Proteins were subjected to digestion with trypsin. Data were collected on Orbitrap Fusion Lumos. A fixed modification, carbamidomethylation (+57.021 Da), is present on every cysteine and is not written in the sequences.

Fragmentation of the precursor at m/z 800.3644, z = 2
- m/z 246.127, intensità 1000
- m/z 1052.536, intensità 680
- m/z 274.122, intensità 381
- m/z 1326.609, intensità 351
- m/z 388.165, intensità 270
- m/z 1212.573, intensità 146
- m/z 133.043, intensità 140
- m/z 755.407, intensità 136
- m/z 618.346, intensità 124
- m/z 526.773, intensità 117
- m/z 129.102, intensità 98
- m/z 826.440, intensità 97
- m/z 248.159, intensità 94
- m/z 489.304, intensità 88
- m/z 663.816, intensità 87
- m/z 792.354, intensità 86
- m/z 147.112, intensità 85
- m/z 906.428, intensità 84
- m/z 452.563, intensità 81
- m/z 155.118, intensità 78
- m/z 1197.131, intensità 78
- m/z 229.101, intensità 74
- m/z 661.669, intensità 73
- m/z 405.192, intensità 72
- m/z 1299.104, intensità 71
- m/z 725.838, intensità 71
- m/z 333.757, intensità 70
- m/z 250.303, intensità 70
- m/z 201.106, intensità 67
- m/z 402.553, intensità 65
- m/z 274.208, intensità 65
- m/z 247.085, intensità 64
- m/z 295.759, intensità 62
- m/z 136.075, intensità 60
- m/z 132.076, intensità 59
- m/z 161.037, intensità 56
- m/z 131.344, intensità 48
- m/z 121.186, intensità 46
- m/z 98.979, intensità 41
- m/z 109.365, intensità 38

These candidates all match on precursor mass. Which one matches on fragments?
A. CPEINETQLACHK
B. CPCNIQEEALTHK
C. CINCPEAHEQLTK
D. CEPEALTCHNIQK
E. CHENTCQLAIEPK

CINCPEAHEQLTK (C). b and y ion matches: 1 for A, 1 for B, 13 for C, 1 for D and 1 for E.

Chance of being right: 0.99
Fragment ions:
y1	147.11
y2	248.16
y4	489.30
y5	618.35
y6	755.41
y7	826.44
y9	1052.54
y9^2+	526.77
y10	1212.57
y11	1326.61
y11^2+	663.82
b2	274.12
b3	388.17
y1-H2O	129.10
a1	133.04
a2	246.13